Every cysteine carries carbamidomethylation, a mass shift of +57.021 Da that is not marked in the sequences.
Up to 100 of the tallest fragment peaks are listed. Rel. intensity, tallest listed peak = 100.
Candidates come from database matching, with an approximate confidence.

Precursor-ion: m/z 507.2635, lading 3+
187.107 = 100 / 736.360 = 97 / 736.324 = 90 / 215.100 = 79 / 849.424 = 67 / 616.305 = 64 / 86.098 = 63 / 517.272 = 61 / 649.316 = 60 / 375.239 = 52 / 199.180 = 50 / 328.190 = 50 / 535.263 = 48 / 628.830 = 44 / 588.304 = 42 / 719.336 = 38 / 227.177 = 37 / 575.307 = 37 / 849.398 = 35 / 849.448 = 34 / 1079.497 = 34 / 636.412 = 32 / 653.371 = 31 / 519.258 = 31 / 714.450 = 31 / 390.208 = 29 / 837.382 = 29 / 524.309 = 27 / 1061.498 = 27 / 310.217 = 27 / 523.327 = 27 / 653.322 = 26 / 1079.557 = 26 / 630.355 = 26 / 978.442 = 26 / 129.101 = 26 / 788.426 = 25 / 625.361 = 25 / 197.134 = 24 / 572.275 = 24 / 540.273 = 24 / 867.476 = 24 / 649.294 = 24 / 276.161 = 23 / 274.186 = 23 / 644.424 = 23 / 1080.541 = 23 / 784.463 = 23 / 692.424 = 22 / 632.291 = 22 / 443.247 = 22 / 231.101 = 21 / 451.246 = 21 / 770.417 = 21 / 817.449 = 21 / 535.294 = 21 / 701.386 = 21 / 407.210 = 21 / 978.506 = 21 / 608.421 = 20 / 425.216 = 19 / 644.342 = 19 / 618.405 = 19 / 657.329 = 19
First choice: DVLLTELSNCTVR
P(correct): 0.99
Calculated monoisotopic mass: 1518.7712 Da
Precursor error: -1.7 ppm
Share of listed intensity explained: 31%
Cleavages seen: 8 of 12
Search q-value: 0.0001
Source protein: Tubulin-specific chaperone C (TBCC, Q15814)
Organism: Homo sapiens
Observed mass: 1518.769 Da
What each peak is: 274.186 [y2], 375.239 [y3], 535.263 [y4], 649.316 [y5], 849.424 [y7], 425.216 [y7++], 1079.497 [y9], 215.100 [b2], 328.190 [b3], 632.291 [y5-NH3], 1061.498 [y9-H2O], 644.342 [y11-H2O++], 524.309 [b5-H2O], 187.107 [a2], 86.098 [immonium L/I]

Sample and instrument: Species sampled: Homo sapiens. Sample details: material: induced pluripotent stem cells; strain: 32R1-P32. For digestion, trypsin was used. Acquired on TripleTOF 5600.